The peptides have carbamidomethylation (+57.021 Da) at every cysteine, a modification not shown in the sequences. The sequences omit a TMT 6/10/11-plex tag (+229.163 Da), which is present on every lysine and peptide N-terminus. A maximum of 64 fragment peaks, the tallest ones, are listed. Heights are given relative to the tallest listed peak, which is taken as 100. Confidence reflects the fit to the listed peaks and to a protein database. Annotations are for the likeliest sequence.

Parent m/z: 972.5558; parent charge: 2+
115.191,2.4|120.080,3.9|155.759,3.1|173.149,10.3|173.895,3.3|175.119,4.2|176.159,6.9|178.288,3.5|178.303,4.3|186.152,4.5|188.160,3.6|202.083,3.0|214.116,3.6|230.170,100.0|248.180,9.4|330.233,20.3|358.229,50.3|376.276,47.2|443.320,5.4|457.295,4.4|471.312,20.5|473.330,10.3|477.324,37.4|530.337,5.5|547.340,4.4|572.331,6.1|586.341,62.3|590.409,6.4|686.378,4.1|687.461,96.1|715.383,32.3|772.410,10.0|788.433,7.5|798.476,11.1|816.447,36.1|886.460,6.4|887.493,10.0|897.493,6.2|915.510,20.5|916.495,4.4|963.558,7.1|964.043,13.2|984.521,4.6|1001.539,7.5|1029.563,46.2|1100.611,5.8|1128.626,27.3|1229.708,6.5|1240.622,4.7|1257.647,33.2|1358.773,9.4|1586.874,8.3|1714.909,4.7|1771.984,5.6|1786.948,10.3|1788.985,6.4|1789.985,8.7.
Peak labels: {"y(1) +K": 376.276, "y(2) +T": 477.324, "y(3) +L": 590.409, "y(4) +P": 687.461, "y(10)": 1358.773, "y(12) +LD": 1586.874, "b(1) +Q": 358.229, "b(2) +L": 471.312, "b(3) +D": 586.341, "b(4) +E": 715.383, "b(6) +TV": 915.510, "b(9) +NVE": 1257.647, "b(6)-H2O": 897.493, "b(9)-NH3": 1240.622, "a(1)": 330.233, "a(2)": 443.320, "prec-H2O²⁺": 963.558, "prec-NH3²⁺": 964.043, "internal VN": 214.116, "cleaved tag": 230.170}
Peptide: QLDETVNVEPLTK (confident)
Elemental formula: C80[13C]8H148N18[15N]2O28
Matched intensity: 65%
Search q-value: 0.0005
Precursor neutral mass: 1943.097 Da
Cleavage: one end was not made by the enzyme

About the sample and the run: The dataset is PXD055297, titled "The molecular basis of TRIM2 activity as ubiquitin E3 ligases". The study covers Homo sapiens and Mus musculus. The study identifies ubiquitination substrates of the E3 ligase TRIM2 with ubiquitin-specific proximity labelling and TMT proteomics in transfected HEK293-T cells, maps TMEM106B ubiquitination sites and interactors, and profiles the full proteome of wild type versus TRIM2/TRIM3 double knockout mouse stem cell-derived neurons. The sample: method: TMT isobaric labelling, high pH reversed-phase fractionation, nanoLC-MS/MS DDA; fraction: fraction 10. Digestion protease: trypsin. Fragmentation by HCD.